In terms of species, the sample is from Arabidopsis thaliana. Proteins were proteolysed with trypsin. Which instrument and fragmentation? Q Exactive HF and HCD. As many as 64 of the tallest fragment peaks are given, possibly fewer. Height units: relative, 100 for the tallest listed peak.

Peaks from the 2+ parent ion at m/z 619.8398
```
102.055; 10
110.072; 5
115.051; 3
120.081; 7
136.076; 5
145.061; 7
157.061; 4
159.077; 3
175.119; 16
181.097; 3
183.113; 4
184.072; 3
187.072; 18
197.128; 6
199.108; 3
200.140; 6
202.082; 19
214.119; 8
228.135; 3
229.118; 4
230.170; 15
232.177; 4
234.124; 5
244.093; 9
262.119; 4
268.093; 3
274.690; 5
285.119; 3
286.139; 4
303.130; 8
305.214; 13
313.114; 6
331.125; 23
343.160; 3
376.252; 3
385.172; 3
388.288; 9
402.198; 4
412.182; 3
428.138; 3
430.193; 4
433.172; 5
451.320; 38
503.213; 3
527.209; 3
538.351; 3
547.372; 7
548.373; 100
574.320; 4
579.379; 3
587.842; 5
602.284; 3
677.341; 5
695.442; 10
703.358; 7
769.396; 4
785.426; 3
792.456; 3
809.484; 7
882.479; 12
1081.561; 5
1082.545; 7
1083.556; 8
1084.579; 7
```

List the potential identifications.
SGGEVNFPK[TMTpro]
How sure: 99%

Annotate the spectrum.
451.320 (y1 +K[TMTpro]), 548.373 (y2 +P), 695.442 (y3 +F), 809.484 (y4 +N), 145.061 (b2 +SG), 202.082 (b3 +G), 331.125 (b4 +E), 430.193 (b5 +V), 792.456 (y4-17), 184.072 (b3-18), 313.114 (b4-18), 412.182 (b5-18), 527.209 (b6-17), 303.130 (a4), 402.198 (a5), 115.051 (GG internal), 159.077 (GE-28 internal), 187.072 (GE internal), 214.119 (VN internal), 229.118 (EV internal), 234.124 (NF-28 internal), 244.093 (GGE internal), 262.119 (NF internal), 286.139 (GEV internal), 343.160 (EVN internal), 102.055 (Imm-E), 120.081 (Imm-F), 305.214 (intact tag)

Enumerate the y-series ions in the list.
y1, y2, y3 and y4.

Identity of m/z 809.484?
The identity of the m/z 809.484 peak is y4: the last 4 residues (NFPK), charge 1+.